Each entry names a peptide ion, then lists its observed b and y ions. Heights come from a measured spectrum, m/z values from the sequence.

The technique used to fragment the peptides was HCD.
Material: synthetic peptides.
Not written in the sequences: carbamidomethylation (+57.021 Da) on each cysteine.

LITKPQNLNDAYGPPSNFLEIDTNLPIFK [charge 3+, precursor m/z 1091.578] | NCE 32
peak 147.113 9 = y1
peak 227.175 14 = b2
peak 294.181 38 = y2
peak 328.223 6 = b3
peak 407.265 4 = y3
peak 456.318 2 = b4
peak 504.318 100 = y4
peak 569.317 6 = b10(2+)
peak 617.402 9 = y5
peak 681.429 3 = b6
peak 731.445 6 = y6
peak 763.404 2 = b14(2+)
peak 795.472 7 = b7
peak 832.493 19 = y7
peak 874.467 7 = y15(2+)
peak 908.556 6 = b8
peak 912.468 6 = b17(2+)
peak 922.993 64 = y16(2+)
peak 947.520 24 = y8
peak 951.504 10 = y17(2+)
peak 986.002 3 = b18(2+)
peak 1022.599 4 = b9
peak 1060.604 22 = y9
peak 1137.626 7 = b10
peak 1189.646 26 = y10
peak 1208.663 11 = b11
peak 1302.730 18 = y11
peak 1371.727 16 = b12
peak 1428.748 21 = b13
peak 1449.799 10 = y12
peak 1563.842 7 = y13
peak 1650.874 4 = y14
peak 1709.886 2 = b16
peak 1747.927 13 = y15
peak 1844.979 4 = y16
peak 1902.001 3 = y17

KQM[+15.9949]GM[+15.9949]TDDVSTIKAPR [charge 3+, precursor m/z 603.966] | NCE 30
peak 175.119 16 = y1
peak 236.156 9 = y4(2+)
peak 257.161 7 = b2
peak 272.172 19 = y2
peak 292.698 15 = y5(2+)
peak 304.630 3 = b5(2+)
peak 343.209 60 = y3
peak 386.737 48 = y7(2+)
peak 404.196 7 = b3
peak 412.667 6 = b7(2+)
peak 436.272 59 = y8(2+)
peak 470.181 25 = b8(2+)
peak 471.304 100 = y4
peak 493.785 18 = y9(2+)
peak 519.715 9 = b9(2+)
peak 551.299 13 = y10(2+)
peak 563.231 7 = b10(2+)
peak 584.388 46 = y5
peak 601.822 15 = y11(2+)
peak 608.253 9 = b5
peak 675.340 6 = y12(2+)
peak 685.436 44 = y6
peak 703.851 16 = y13(2+)
peak 709.301 5 = b6
peak 772.468 88 = y7
peak 777.369 23 = y14(2+)
peak 824.328 11 = b7
peak 841.398 11 = y15(2+)
peak 871.536 7 = y8
peak 939.355 52 = b8
peak 986.563 7 = y9
peak 1038.423 10 = b9
peak 1202.638 4 = y11

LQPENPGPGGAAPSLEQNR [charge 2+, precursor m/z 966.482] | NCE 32
peak 175.119 3 = y1
peak 242.150 21 = b2
peak 289.162 3 = y2
peak 339.203 1 = b3
peak 417.220 9 = y3
peak 468.245 2 = b4
peak 546.263 7 = y4
peak 582.288 4 = b5
peak 598.805 20 = y12(2+)
peak 627.315 8 = y13(2+)
peak 659.347 3 = y5
peak 675.842 100 = y14(2+)
peak 679.341 1 = b6
peak 732.863 16 = y15(2+)
peak 736.362 2 = b7
peak 746.379 3 = y6
peak 843.432 61 = y7
peak 845.911 37 = y17(2+)
peak 909.940 1 = y18(2+)
peak 914.469 25 = y8
peak 985.506 9 = y9
peak 1042.528 12 = y10
peak 1089.532 1 = b12
peak 1099.549 7 = y11
peak 1196.602 47 = y12
peak 1253.623 23 = y13
peak 1350.676 97 = y14
peak 1464.719 12 = y15
peak 1593.762 3 = y16
peak 1690.814 15 = y17

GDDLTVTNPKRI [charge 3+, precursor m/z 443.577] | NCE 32
peak 132.102 5 = y1
peak 173.056 42 = b2
peak 257.179 7 = y4(2+)
peak 288.083 38 = b3
peak 288.203 6 = y2
peak 314.200 9 = y5(2+)
peak 364.724 32 = y6(2+)
peak 414.259 29 = y7(2+)
peak 416.298 3 = y3
peak 464.782 68 = y8(2+)
peak 502.214 1 = b5
peak 513.351 70 = y4
peak 521.324 13 = y9(2+)
peak 578.838 9 = y10(2+)
peak 599.315 1 = b11(2+)
peak 627.394 36 = y5
peak 728.441 100 = y6
peak 827.510 22 = y7
peak 928.557 17 = y8

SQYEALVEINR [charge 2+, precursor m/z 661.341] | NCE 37
peak 175.119 26 = y1
peak 216.098 100 = b2
peak 289.162 12 = y2
peak 379.161 13 = b3
peak 402.246 28 = y3
peak 508.204 2 = b4
peak 531.289 38 = y4
peak 579.241 2 = b5
peak 630.357 54 = y5
peak 743.441 58 = y6
peak 814.478 77 = y7
peak 943.521 54 = y8
peak 1106.584 84 = y9

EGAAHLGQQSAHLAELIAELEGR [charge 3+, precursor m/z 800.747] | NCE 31
peak 175.119 10 = y1
peak 187.071 6 = b2
peak 232.140 26 = y2
peak 258.108 14 = b3
peak 361.183 6 = y3
peak 446.717 3 = b9(2+)
peak 466.204 33 = b5
peak 474.267 21 = y4
peak 490.233 2 = b10(2+)
peak 579.289 30 = b6
peak 594.281 66 = b12(2+)
peak 603.310 20 = y5
peak 636.310 6 = b7
peak 650.823 38 = b13(2+)
peak 674.347 61 = y6
peak 675.872 22 = y12(2+)
peak 686.342 32 = b14(2+)
peak 750.863 49 = b15(2+)
peak 754.907 3 = y14(2+)
peak 764.369 5 = b8
peak 787.431 55 = y7
peak 807.405 28 = b16(2+)
peak 818.936 5 = y15(2+)
peak 863.947 6 = b17(2+)
peak 892.427 6 = b9
peak 899.466 6 = b18(2+)
peak 900.515 40 = y8
peak 911.476 45 = y17(2+)
peak 963.987 3 = b19(2+)
peak 968.018 31 = y18(2+)
peak 979.459 5 = b10
peak 1029.557 50 = y9
peak 1036.548 18 = y19(2+)
peak 1050.496 31 = b11
peak 1072.066 3 = y20(2+)
peak 1100.595 100 = y10
peak 1187.555 4 = b12
peak 1213.679 46 = y11
peak 1350.738 13 = y12
peak 1421.775 3 = y13

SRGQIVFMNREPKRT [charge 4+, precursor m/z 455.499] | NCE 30
peak 120.066 1 = y1
peak 215.114 2 = b4(2+)
peak 244.140 1 = b2
peak 251.161 4 = y4(2+)
peak 271.656 1 = b5(2+)
peak 276.167 1 = y2
peak 301.162 1 = b3
peak 321.190 1 = b6(2+)
peak 344.519 1 = y8(3+)
peak 393.541 4 = y9(3+)
peak 393.733 1 = y6(2+)
peak 404.262 1 = y3
peak 426.564 2 = y10(3+)
peak 429.220 31 = b4
peak 450.754 4 = y7(2+)
peak 464.259 1 = y11(3+)
peak 501.314 3 = y4
peak 516.274 18 = y8(2+)
peak 517.266 4 = b9(2+)
peak 542.305 33 = b5
peak 589.809 100 = y9(2+)
peak 595.317 1 = b10(2+)
peak 630.357 1 = y5
peak 639.343 26 = y10(2+)
peak 641.373 5 = b6
peak 659.838 2 = b11(2+)
peak 695.885 2 = y11(2+)
peak 788.425 1 = y13(2+)
peak 788.441 1 = b7

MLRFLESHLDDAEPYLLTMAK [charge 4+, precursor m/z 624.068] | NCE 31
peak 147.113 13 = y1
peak 201.120 6 = b3(2+)
peak 218.150 11 = y2
peak 331.196 5 = b5(2+)
peak 349.190 9 = y3
peak 401.233 1 = b3
peak 450.238 22 = y4
peak 453.224 4 = b11(3+)
peak 468.765 34 = y8(2+)
peak 507.763 16 = b8(2+)
peak 563.322 36 = y5
peak 564.305 15 = b9(2+)
peak 621.819 14 = b10(2+)
peak 661.385 4 = b5
peak 676.406 43 = y6
peak 679.332 71 = b11(2+)
peak 714.851 64 = b12(2+)
peak 779.372 100 = b13(2+)
peak 790.428 10 = b6
peak 827.898 15 = b14(2+)
peak 839.470 20 = y7
peak 877.460 6 = b7
peak 909.430 11 = b15(2+)
peak 936.522 18 = y8
peak 1014.519 5 = b8

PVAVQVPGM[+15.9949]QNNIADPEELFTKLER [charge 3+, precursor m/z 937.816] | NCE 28
peak 175.119 11 = y1
peak 197.128 18 = b2
peak 268.166 45 = b3
peak 304.162 4 = y2
peak 367.234 29 = b4
peak 417.246 5 = y3
peak 495.293 46 = b5
peak 545.341 3 = y4
peak 594.361 73 = b6
peak 631.343 41 = y10(2+)
peak 646.388 3 = y5
peak 688.856 6 = y11(2+)
peak 724.375 8 = y12(2+)
peak 793.457 5 = y6
peak 895.471 5 = b9
peak 1023.529 4 = b10
peak 1035.583 8 = y8
peak 1109.544 100 = y19(2+)
peak 1159.078 21 = y20(2+)
peak 1223.108 10 = y21(2+)
peak 1261.679 43 = y10
peak 1272.642 5 = y22(2+)
peak 1308.160 10 = y23(2+)
peak 1376.706 11 = y11
peak 1447.743 17 = y12
peak 1550.763 4 = b15

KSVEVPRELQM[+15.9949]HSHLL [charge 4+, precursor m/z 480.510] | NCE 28
peak 132.102 68 = y1
peak 216.134 4 = b2
peak 245.186 36 = y2
peak 303.672 7 = y5(2+)
peak 444.245 11 = b4
peak 459.575 6 = y11(3+)
peak 492.598 17 = y12(3+)
peak 513.265 5 = b13(3+)
peak 519.801 14 = b9(2+)
peak 535.612 14 = y13(3+)
peak 558.951 100 = b14(3+)
peak 568.635 19 = y14(3+)
peak 583.830 11 = b10(2+)
peak 596.646 31 = b15(3+)
peak 597.645 71 = y15(3+)
peak 606.336 12 = y5
peak 657.348 12 = b11(2+)
peak 688.859 40 = y11(2+)
peak 725.877 6 = b12(2+)
peak 738.393 31 = y12(2+)
peak 753.371 6 = y6
peak 769.393 9 = b13(2+)
peak 802.914 63 = y13(2+)

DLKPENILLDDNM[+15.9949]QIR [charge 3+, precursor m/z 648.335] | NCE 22
peak 175.119 20 = y1
peak 229.118 6 = b2
peak 282.152 1 = y4(2+)
peak 288.203 7 = y2
peak 339.174 5 = y5(2+)
peak 349.179 5 = b6(2+)
peak 357.213 3 = b3
peak 396.687 3 = y6(2+)
peak 405.721 31 = b7(2+)
peak 416.262 8 = y3
peak 454.201 13 = y7(2+)
peak 462.263 47 = b8(2+)
peak 510.743 36 = y8(2+)
peak 518.805 12 = b9(2+)
peak 563.297 7 = y4
peak 567.285 15 = y9(2+)
peak 576.319 3 = b10(2+)
peak 583.309 2 = b5
peak 623.827 1 = y10(2+)
peak 633.832 1 = b11(2+)
peak 677.340 14 = y5
peak 690.854 2 = b12(2+)
peak 697.352 38 = b6
peak 764.372 5 = b13(2+)
peak 792.367 25 = y6
peak 793.896 4 = y13(2+)
peak 810.436 100 = b7
peak 828.401 5 = b14(2+)
peak 857.943 3 = y14(2+)
peak 884.943 6 = b15(2+)
peak 907.394 91 = y7
peak 923.520 55 = b8
peak 1020.478 82 = y8
peak 1036.604 7 = b9
peak 1133.562 10 = y9
peak 1151.631 3 = b10
peak 1266.658 2 = b11
peak 1380.701 1 = b12

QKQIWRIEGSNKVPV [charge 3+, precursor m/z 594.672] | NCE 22
peak 118.086 3 = y1
peak 215.139 100 = y2
peak 314.207 5 = y3
peak 385.219 2 = b3
peak 642.857 8 = y11(2+)
peak 699.399 6 = y12(2+)
peak 700.399 3 = y7
peak 734.905 16 = b12(2+)
peak 763.428 14 = y13(2+)
peak 784.439 90 = b13(2+)

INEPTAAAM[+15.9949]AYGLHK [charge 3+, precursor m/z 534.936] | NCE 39
peak 147.113 45 = y1
peak 228.134 100 = b2
peak 284.172 78 = y2
peak 357.177 20 = b3
peak 397.256 11 = y3
peak 418.210 10 = y7(2+)
peak 453.729 10 = y8(2+)
peak 454.277 55 = y4
peak 489.247 18 = y9(2+)
peak 524.766 9 = y10(2+)
peak 575.290 8 = y11(2+)
peak 617.341 46 = y5
peak 623.816 27 = y12(2+)
peak 626.314 7 = b6
peak 688.378 60 = y6
peak 697.352 9 = b7
peak 768.389 5 = b8
peak 835.413 24 = y7
peak 906.450 33 = y8
peak 977.487 28 = y9
peak 1048.524 22 = y10
peak 1149.572 12 = y11
peak 1246.625 8 = y12